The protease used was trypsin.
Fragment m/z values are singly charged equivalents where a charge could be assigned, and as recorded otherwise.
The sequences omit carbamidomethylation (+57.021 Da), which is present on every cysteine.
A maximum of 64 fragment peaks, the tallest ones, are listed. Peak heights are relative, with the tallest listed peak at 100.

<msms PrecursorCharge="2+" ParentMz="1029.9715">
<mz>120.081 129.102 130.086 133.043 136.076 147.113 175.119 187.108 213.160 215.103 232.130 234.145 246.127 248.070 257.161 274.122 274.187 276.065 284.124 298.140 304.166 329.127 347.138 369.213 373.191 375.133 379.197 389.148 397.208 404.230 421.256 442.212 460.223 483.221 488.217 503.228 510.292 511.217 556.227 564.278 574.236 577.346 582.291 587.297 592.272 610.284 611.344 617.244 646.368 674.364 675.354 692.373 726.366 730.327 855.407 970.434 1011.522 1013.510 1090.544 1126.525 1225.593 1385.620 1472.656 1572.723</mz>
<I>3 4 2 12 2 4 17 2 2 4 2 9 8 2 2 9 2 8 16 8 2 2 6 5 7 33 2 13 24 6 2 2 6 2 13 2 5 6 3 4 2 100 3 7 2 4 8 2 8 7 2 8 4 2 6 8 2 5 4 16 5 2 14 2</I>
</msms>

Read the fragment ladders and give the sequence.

Precursor neutral mass is 2057.928 Da (m/z 1029.9715, charge state 2+).

Reading the y ions from the C-terminus, with water plus a proton (19.018) as the start:
y1 147.113: +128.095 = K
y2 234.145: +87.032 = S
y3 397.208: +163.063 = Y
y4 510.292: +113.084 = L/I
y5 611.344: +101.052 = T
y6 726.366: +115.022 = D
y7 855.407: +129.041 = E
y8 970.434: +115.027 = D
y? 1126.525: +156.091 = a gap (could be R, or G + V, in either order)
y? 1225.593: +99.068 = V
y? 1385.620: +160.027 = C(+57.02)
y? 1472.656: +87.036 = S
Whole peptide (MH+) minus the last y ion: 586.28 = unidentified residues

b series, reading in from the N-terminus, initial value a proton (1.007):
b2 215.103: +214.096 = a gap (could be D + V, in either order)
b3 375.133: +160.030 = C(+57.02)
b4 488.217: +113.084 = L/I

From b 488.217, y 1472.656 and the neutral mass: 99.07 = V

So far the sequence reads <gap 214.096>CLVSCV<gap 156.091>DEDTLYSK, with masses in place of the unread parts. Read L as L or I.

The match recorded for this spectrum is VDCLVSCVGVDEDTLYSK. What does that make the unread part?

- VD: calculated 214.095, observed 214.096
- GV: calculated 156.090, observed 156.091
Total: 2057.929 Da calculated, 2057.928 Da from the precursor.

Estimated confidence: 99%
Matched peaks: y1-H2O 129.10, y1-NH3 130.09, Imm-C(cam) 133.04, Imm-Y 136.08, y1 147.11, a2 187.11, b2 215.10, y2 234.15, a3 347.14, internal CLV 373.19, b3 375.13, y3-H2O 379.20, internal DCL 389.15, y3 397.21, a4 460.22, b4 488.22, y4 510.29, y5 611.34, y6 726.37, y7 855.41, y8 970.43, y10 1126.53, y11 1225.59, y12 1385.62, y13 1472.66